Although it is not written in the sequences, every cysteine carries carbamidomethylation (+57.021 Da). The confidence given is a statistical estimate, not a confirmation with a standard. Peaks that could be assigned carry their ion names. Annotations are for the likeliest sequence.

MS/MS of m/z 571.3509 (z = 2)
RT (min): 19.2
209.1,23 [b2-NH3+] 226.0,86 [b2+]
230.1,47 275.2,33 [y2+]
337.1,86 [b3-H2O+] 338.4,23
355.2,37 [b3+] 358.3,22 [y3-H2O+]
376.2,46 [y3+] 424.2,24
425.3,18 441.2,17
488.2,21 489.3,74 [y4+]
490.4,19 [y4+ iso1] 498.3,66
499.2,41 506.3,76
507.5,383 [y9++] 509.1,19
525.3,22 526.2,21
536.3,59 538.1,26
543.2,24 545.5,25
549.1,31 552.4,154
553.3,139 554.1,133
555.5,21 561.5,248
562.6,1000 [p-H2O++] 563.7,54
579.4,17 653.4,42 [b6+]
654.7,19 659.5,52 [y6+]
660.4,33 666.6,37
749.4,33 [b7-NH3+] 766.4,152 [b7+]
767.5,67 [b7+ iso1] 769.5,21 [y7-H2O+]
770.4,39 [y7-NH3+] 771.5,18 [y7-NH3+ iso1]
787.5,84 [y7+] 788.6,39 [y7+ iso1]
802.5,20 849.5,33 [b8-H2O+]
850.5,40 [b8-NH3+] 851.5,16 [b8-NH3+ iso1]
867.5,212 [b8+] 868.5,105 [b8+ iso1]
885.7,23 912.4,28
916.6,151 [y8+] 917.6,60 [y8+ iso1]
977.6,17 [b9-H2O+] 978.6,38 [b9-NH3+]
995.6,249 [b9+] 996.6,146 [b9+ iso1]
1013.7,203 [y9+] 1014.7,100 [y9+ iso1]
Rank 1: KPEQGLITKK (99%)
PTMs: none
Calculated mass: 1140.6867 Da
Mass error: +0.5 ppm
Matched intensity: 72%
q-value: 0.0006
From protein: Precorrin-6Y C5,15-methyltransferase (Decarboxylating) (HNR31_002705, A0A7V9Z8H4)
Location: 221-230
Precursor neutral mass: 1140.687 Da
Residues the ladder does not order: G5-L6

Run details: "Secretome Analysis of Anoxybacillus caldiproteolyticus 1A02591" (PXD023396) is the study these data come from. This sample is of Thermaerobacillus caldiproteolyticus origin. Recorded for this sample: strain: 1A02591; material: culture supernatant (secretome); medium: casein medium (0.3% casein, 0.2% yeast extract, artificial seawater, pH 7.5); time: 12 h growth at 55°C; extract: TCA/acetone precipitated proteins, trypsin digest; genome: JAEILW000000000. The proteins were cleaved with trypsin. For these measurements the instrument was LTQ Orbitrap Elite and fragmentation was done by CID. Fragment tolerance: 0.5 m/z.